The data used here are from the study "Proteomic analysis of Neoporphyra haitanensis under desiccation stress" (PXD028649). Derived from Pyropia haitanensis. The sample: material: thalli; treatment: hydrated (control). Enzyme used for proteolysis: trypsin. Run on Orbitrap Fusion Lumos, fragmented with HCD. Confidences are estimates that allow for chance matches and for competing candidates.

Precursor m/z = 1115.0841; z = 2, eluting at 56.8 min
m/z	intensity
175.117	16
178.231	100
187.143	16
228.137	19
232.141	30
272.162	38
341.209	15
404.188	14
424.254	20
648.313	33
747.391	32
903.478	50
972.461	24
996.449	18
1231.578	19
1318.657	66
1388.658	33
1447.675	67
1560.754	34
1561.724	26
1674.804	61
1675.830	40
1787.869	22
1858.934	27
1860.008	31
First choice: TIGVALNLESDNVGVVLMGDGR (high)
Molecular formula: C94H161N27O33S
Error: +2.9 ppm
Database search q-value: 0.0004
Assigned peaks: 175.117 = y1 | 187.143 = a2 | 232.141 = y2 | 272.162 = b3 | 404.188 = y4 | 424.254 = b5-H2O | 648.313 = y6 | 747.391 = y7 | 903.478 = y9 | 1318.657 = y13 | 1447.675 = y14 | 1560.754 = y15 | 1674.804 = y16 | 1787.869 = y17 | 1858.934 = y18